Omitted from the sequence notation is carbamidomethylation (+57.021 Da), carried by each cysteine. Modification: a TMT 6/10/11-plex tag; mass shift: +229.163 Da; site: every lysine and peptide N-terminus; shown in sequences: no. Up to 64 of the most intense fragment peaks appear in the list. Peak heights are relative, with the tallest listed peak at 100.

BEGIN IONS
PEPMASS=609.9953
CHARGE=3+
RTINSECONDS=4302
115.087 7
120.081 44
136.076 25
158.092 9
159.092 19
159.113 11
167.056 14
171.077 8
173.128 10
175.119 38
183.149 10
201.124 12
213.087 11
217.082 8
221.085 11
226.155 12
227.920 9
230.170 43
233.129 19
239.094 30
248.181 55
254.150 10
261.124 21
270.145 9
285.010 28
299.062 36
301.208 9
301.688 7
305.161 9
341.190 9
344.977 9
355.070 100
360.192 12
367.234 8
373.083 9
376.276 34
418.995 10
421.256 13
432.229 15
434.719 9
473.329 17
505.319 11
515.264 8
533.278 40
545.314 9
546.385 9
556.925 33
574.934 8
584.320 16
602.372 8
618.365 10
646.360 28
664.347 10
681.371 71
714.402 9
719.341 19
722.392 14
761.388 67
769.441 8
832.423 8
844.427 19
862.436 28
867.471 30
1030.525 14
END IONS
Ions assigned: 175.119 y1, 421.256 y3, 584.320 y4, 681.371 y5, 341.190 y5^2, 867.471 y7, 432.229 b2, 533.278 b3, 646.360 b4, 761.388 b5, 862.436 b6, 158.092 y1-NH3, 305.161 y2-NH3, 664.347 y5-NH3, 515.264 b3-H2O, 844.427 b6-H2O, 1030.525 b8-H2O, 618.365 a4, 360.192 internal VPY, 120.081 imm F, 136.076 imm Y, 230.170 cleaved tag
First choice: SDTIDTVSVPYVFR
How sure: almost certain, 99%
Formula: C80[13C]4H131N18[15N]O26
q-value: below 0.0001
Source protein: DNA-directed RNA polymerase I subunit RPA2 (POLR1B, Q9H9Y6)
Measured neutral mass: 1826.964 Da
Order taken from the database: S1-D2, S8-V9, V12-F13

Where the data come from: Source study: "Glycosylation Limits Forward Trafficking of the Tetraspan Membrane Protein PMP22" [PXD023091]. The sample is from Homo sapiens. The sample: strain: HEK293; material: cell lysate; treatment: anti-myc co-immunoprecipitation (PMP22 bait); extract: anti-myc immunoprecipitate; method: TMT 6-plex, MudPIT LC-MS/MS. Proteolytic enzyme: trypsin. Acquired with HCD fragmentation.